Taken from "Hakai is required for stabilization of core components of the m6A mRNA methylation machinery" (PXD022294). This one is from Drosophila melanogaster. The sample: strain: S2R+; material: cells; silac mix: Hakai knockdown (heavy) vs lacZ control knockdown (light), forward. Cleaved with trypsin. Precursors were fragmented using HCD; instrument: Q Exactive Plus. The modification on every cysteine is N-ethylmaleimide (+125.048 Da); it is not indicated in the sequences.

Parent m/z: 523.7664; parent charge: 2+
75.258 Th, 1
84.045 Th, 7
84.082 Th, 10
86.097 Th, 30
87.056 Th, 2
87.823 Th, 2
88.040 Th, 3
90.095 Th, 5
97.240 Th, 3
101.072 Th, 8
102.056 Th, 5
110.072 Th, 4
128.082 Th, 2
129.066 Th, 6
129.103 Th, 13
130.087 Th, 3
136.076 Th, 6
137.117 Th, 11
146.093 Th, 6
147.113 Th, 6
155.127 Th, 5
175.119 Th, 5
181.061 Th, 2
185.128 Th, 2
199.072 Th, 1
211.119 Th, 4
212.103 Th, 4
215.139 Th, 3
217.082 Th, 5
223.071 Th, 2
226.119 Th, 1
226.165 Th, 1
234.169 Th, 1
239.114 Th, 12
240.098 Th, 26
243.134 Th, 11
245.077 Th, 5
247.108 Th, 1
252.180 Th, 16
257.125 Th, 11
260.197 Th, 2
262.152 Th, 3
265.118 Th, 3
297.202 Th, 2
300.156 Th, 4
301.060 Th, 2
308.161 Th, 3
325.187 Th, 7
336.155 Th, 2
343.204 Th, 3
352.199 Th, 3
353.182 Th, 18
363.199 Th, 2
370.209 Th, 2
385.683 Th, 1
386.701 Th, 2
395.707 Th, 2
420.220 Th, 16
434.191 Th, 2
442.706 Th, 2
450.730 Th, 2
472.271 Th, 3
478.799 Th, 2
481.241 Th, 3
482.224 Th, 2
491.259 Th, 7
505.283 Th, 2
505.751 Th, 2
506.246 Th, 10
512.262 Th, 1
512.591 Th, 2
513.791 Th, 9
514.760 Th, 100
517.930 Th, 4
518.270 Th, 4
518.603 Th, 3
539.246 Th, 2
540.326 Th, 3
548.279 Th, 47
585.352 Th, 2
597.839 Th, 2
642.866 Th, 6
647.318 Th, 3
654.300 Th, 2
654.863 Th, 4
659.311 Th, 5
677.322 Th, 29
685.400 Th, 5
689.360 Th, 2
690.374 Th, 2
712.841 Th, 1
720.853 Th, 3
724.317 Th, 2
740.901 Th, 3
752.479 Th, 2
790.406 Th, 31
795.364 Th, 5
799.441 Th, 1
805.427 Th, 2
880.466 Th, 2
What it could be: {"QQLEGAGTSR": 0.99}
Modified residues: none
Chemical formula: C41H71N15O17
Backbone bonds with an ion: 8 of 9
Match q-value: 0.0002
Taxon: Drosophila melanogaster
Observed mass: 1045.518 Da
Stretches of unproven order: none
Fragment annotation: 175.119 = y1, 262.152 = y2, 363.199 = y3, 420.220 = y4, 491.259 = y5, 548.279 = y6, 677.322 = y7, 790.406 = y8, 395.707 = y8++, 257.125 = b2, 370.209 = b3, 659.311 = y7-H2O, 386.701 = y8-H2O++, 450.730 = y9-H2O++, 239.114 = b2-H2O, 240.098 = b2-NH3, 352.199 = b3-H2O, 353.182 = b3-NH3, 481.241 = b4-H2O, 482.224 = b4-NH3, 539.246 = b5-NH3, 101.072 = a1, 514.760 = p-H2O++, 129.066 = internal GA, 215.139 = internal LE-CO, 243.134 = internal LE, 300.156 = internal LEG, 84.045 = immonium E-H2O, 86.097 = immonium L/I, 102.056 = immonium E